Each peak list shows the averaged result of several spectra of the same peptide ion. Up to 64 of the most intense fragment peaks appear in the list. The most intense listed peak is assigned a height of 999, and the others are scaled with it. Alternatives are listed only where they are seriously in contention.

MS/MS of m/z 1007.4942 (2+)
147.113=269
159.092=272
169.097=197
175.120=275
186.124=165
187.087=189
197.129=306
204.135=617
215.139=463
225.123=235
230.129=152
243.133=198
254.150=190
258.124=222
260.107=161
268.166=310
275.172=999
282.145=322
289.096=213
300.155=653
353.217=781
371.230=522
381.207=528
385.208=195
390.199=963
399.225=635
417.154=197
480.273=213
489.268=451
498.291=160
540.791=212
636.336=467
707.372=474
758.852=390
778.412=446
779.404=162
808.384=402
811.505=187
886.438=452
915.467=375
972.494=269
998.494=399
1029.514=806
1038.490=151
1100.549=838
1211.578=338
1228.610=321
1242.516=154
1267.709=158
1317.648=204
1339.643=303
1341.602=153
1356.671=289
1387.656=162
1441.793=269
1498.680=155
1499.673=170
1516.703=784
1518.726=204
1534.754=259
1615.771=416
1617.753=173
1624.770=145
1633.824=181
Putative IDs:
#1 EIGVVC(cam)QQAGGHAAFVDAGK: almost certain, 99%
Modified residues: carbamidomethylation on C6
Molecular formula: C86H136N26O28S
Intensity explained: 71%
Backbone bonds with an ion: 18 of 19
Source protein: Tryptophanase (tnaA, P0A853)
Location: 347-366
Organism: Escherichia coli
Order taken from the database: E1-I2
Annotation: 147.11 y1+, 186.12 y2-H2O+, 204.14 y2+, 215.14 a2+, 225.12 b2-H2O+, 243.13 b2+, 260.11 int VC(cam), 275.17 y3+, 282.15 b3-H2O+, 289.10 int C(cam)Q, 300.16 b3+, 371.23 a4+, 390.20 y4+, 399.23 b4+, 417.15 int C(cam)QQ, 489.27 y5+, 498.29 b5+, 636.34 y6+, 707.37 y7+, 758.85 y15++, 778.41 y8+, 779.40 y8+ 13C, 808.38 y16++, 886.44 y18++, 915.47 y9+, 972.49 y10+, 998.49 precursor-H2O++, 1029.51 y11+, 1100.55 y12+, 1211.58 y13-NH3+, 1228.61 y13+, 1339.64 y14-NH3+, 1356.67 y14+, 1498.68 y15-H2O+, 1499.67 y15-NH3+, 1516.70 y15+, 1615.77 y16+

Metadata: Sample organism: Escherichia coli. Fragmented by HCD.